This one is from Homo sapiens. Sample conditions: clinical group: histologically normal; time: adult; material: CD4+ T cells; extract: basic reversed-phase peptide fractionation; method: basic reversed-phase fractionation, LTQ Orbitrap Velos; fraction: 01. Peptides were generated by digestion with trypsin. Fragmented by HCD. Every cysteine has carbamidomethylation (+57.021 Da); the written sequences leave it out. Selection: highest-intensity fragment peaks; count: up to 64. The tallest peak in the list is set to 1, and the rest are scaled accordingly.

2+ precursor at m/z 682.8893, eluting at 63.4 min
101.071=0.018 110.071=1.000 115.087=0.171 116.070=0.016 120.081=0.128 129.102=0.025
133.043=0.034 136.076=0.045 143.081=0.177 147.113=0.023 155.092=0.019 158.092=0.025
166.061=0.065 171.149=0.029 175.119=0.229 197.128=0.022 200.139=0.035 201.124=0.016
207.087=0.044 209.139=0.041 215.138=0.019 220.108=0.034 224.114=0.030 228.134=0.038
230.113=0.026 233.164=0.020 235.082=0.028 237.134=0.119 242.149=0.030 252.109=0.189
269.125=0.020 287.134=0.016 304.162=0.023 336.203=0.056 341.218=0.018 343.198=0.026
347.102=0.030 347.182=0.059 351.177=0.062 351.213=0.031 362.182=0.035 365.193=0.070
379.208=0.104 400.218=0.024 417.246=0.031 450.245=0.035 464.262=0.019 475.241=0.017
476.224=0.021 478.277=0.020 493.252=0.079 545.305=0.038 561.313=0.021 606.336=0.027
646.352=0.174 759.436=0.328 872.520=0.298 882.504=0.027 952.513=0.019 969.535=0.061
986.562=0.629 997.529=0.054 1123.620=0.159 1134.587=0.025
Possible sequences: {"(+43.01)-VVHNILTQLER": 0.99}
Modified residues: carbamylation on the N-terminus
Chemical formula: C59H101N19O18
Error: +5.0 ppm
Protein: Sp110 nuclear body protein (SP110, Q9HB58)
Taxon: Homo sapiens
Peaks accounted for: 110.07 [immonium H], 986.56 [y8], 759.44 [y6], 872.52 [y7], 175.12 [y1], 252.11 [internal HN], 143.08 [b1], 646.35 [y5], 115.09 [a1], 1123.62 [y9], 237.13 [internal VH], 379.21 [b3], 493.25 [b4], 365.19 [internal HNI], 351.18 [internal VHN], 969.54 [y8-NH3], 209.14 [internal VH-CO], 228.13 [internal NI], 545.31 [y4], 200.14 [internal NI-CO], 417.25 [y3], 351.21 [a3], 224.11 [internal HN-CO], 242.15 [b2], 606.34 [b5], 343.20 [internal LTQ], 230.11 [internal TQ], 158.09 [y1-NH3], 400.22 [y3-NH3], 304.16 [y2], 197.13 [internal LT-H2O], 476.22 [b4-NH3], 478.28 [internal HNIL], 215.14 [internal LT], 464.26 [internal VHNI], 101.07 [immonium Q], 341.22 [internal NIL], 475.24 [b4-H2O], 287.13 [y2-NH3]